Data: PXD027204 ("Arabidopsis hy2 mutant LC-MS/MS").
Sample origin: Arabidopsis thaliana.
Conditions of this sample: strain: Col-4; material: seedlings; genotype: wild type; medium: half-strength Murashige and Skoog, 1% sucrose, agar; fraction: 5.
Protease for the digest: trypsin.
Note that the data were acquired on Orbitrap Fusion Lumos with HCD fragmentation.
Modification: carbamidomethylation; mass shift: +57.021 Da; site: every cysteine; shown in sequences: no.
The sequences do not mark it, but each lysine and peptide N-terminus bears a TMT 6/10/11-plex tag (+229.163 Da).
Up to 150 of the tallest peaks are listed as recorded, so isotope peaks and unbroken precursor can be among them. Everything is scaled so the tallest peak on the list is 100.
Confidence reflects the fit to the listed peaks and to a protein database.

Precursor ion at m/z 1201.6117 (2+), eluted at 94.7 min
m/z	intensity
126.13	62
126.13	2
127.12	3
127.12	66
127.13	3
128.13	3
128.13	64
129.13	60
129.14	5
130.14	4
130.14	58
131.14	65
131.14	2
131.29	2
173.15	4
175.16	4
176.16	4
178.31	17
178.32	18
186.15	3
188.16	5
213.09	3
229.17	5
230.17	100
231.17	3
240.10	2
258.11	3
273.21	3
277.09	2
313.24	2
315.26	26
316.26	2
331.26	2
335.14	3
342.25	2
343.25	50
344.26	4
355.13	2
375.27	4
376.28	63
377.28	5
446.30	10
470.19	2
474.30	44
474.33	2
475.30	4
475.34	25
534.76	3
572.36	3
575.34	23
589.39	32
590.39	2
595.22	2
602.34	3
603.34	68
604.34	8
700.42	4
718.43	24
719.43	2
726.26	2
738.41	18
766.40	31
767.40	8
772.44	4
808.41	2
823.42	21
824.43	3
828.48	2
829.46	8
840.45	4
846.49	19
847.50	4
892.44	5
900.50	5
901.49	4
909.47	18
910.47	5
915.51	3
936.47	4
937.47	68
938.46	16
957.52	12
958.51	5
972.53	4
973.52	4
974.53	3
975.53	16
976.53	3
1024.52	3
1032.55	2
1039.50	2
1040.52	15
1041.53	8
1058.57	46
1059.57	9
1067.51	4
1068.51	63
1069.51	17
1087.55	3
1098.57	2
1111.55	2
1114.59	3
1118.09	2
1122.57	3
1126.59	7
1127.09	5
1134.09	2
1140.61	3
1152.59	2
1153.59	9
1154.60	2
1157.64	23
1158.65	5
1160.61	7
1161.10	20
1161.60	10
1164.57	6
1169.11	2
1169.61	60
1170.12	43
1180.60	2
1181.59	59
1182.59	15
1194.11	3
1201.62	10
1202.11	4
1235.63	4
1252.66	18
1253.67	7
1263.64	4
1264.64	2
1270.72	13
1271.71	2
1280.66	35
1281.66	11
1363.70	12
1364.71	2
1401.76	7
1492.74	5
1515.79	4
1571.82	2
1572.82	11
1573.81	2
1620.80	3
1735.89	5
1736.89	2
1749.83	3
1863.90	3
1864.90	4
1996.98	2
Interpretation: LMEYGNMLVM[Oxidation]EQENVK (99%)
PTMs: oxidation on M10; Monoisotopic mass: 2401.2097 Da; Share of listed intensity explained: 87%; Cleavages seen: 15 of 15; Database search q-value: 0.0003; Residues whose order the peaks leave open: none
Explained peaks: y1 376.28; y2 475.34; y3 589.39; y4 718.43; y5 846.49; y6 975.53; y7 1122.57; b1 343.25; b2 474.30; b3 603.34; b4 766.40; b5 823.42; b6 937.47; b7 1068.51; b8 1181.59; b9 1280.66; y3-NH3 572.36; y4-H2O 700.42; y5-H2O 828.48; y5-NH3 829.46; y6-H2O 957.52; y6-NH3 958.51; y7-CH4SO 1058.57; y8-CH4SO 1157.64; y9-CH4SO 1270.72; y10-CH4SO 1401.76; y12-CH4SO 1572.82; y13-CH4SO 1735.89; b8-NH3 1164.57; b9-NH3 1263.64; b10-CH4SO 1363.70; b11-CH4SO 1492.74; b12-CH4SO 1620.80; b13-CH4SO 1749.83; a1 315.26; a2 446.30; a3 575.34; a4 738.41; a6 909.47; a7 1040.52; a8 1153.59; a9 1252.66; parent-CH4SO^2+ 1169.61; parent^2+ 1201.62; internal EQ-H2O 240.10; internal EQ 258.11; internal M[Oxidation]E 277.09; internal YGN 335.14; intact tag 230.17; reporter 126.13; reporter 126.13; reporter 127.12; reporter 127.12; reporter 127.13; reporter 128.13; reporter 128.13; reporter 129.13; reporter 129.14; reporter 130.14; reporter 130.14; reporter 131.14; reporter 131.14; intact tag 13C 231.17; a1 13C 316.26; b1 13C 344.26; y1 13C 377.28; b2 13C 475.30; y3 13C 590.39; b3 13C 604.34; y4 13C 719.43; b4 13C 767.40; b5 13C 824.43; y5 13C 847.50; a6 13C 910.47; b6 13C 938.46; y6 13C 976.53; y7-CH4SO 13C 1059.57; b7 13C 1069.51; a8 13C 1154.60; y8-CH4SO 13C 1158.65; parent-CH4SO^2+ 13C 1170.12; b8 13C 1182.59; parent^2+ 13C 1202.11; a9 13C 1253.67; b9-NH3 13C 1264.64; b9 13C 1281.66; b10-CH4SO 13C 1364.71; y13-CH4SO 13C 1736.89